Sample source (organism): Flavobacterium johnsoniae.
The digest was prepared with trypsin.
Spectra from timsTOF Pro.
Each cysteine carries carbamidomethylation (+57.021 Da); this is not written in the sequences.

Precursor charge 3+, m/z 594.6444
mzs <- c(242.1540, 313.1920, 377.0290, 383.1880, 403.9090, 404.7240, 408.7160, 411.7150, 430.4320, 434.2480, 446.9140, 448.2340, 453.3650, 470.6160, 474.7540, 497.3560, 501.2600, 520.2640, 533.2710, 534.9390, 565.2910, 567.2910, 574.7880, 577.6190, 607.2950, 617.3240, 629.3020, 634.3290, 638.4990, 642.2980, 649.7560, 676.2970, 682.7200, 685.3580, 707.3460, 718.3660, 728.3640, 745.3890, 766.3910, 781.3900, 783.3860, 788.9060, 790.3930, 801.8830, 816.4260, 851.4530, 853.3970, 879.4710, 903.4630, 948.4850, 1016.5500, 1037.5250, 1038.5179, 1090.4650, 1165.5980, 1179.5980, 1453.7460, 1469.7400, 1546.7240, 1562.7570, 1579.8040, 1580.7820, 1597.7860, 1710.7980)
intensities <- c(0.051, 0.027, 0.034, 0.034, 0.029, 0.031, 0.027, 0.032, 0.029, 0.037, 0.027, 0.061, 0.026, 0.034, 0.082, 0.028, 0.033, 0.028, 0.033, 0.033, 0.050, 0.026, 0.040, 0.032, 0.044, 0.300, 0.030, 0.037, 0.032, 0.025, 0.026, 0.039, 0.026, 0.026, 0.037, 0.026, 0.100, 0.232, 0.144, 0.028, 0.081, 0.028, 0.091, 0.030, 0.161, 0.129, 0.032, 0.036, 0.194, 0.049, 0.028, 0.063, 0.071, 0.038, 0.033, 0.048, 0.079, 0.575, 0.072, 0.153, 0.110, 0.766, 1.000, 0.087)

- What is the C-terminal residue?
  K, lysine.

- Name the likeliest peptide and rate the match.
  ALQTTHNLSAQGNLGEK
Certainty: confident

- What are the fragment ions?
  * 617.3240 = y6+
* 745.3890 = y7+
* 816.4260 = y8+
* 408.7160 = y8++
* 903.4630 = y9+
* 1016.5500 = y10+
* 634.3290 = y12++
* 1469.7400 = y14+
* 1597.7860 = y15+
* 533.2710 = y15+++
* 313.1920 = b3+
* 766.3910 = b7+
* 879.4710 = b8+
* 1037.5250 = b10+
* 1165.5980 = b11+
* 728.3640 = y7-NH3+
* 1579.8040 = y15-H2O+
* 1580.7820 = y15-NH3+
* 790.3930 = y15-H2O++
* 948.4850 = b9-H2O+
* 474.7540 = b9-H2O++
* 574.7880 = b11-NH3++